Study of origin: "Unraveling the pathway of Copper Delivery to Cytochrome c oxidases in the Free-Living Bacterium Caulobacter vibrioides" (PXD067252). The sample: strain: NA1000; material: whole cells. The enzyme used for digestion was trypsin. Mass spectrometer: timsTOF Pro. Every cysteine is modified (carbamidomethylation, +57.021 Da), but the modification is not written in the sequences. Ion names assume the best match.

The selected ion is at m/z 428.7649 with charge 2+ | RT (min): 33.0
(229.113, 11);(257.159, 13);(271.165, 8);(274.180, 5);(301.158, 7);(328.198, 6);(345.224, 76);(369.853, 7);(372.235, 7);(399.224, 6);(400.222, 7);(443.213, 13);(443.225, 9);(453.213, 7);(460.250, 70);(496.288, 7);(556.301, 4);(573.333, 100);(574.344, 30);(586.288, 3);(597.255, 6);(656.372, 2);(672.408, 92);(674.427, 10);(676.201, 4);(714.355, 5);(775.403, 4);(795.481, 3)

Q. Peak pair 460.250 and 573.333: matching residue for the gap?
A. Gap: 113.083 | Match: leucine or isoleucine (L/I) | Residue mass: 113.084

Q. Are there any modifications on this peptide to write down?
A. None.

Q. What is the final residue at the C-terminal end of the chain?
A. It is arginine (R).

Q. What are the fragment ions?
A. 345.224 y3 +AVR, 460.250 y4 +D, 573.333 y5 +L, 672.408 y6 +V, 257.159 y2-NH3, 328.198 y3-NH3, 443.225 y4-NH3, 556.301 y5-NH3, 399.224 int(VLDA)

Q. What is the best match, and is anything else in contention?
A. ALVLDAVR
Estimated confidence: 0.99

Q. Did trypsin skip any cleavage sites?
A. None.

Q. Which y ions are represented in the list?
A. y3, y4, y5 and y6.

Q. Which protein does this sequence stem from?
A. Fructose-1,6-bisphosphatase (glpX, A0A0H3C840), residues 9 to 16.

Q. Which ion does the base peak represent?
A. You are looking at y5 at m/z 573.333, which corresponds to the last 5 residues (LDAVR), charge 1+.